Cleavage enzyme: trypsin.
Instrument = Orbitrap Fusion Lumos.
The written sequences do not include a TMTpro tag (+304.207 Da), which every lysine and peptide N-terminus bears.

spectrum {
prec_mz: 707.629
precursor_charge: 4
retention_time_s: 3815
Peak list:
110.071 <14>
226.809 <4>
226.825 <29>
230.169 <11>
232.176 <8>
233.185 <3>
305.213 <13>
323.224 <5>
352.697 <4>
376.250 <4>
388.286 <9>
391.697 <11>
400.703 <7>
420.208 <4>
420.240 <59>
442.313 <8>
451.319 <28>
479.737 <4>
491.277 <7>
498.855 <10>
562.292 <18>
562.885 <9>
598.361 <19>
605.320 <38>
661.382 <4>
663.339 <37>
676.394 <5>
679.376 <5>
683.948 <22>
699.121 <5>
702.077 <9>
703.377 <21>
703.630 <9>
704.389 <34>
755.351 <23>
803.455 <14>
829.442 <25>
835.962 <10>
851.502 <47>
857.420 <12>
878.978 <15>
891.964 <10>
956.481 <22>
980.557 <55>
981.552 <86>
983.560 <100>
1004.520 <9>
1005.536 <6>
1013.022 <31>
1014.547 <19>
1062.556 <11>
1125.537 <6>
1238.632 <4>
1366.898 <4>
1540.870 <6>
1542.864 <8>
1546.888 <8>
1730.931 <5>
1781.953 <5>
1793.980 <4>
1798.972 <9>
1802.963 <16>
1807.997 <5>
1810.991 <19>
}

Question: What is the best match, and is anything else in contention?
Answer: ADNVVLENGGRLDVLTGHTATNTR
How sure: very high

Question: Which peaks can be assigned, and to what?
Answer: 562.292: y5, 663.339: y6, 400.703: y7 2+, 857.420: y8, 479.737: y9 2+, 891.964: y17 2+, 956.481: y18 2+, 1013.022: y19 2+, 1062.556: y20 2+, 376.250: b1, 491.277: b2, 605.320: b3, 704.389: b4, 803.455: b5, 1542.864: b12, 829.442: b13 2+, 878.978: b14 2+, 1014.547: b17 2+, 391.697: y7-H2O 2+, 420.208: y8-H2O 2+, 1004.520: y19-NH3 2+, 676.394: a4, 703.377: prec-NH3 4+, 110.071: imm. H, 305.213: tag ion, 703.630: prec-NH3 4+ isotope

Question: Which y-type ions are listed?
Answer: y5, y6, y7, y8, y9, y17, y18, y19 and y20.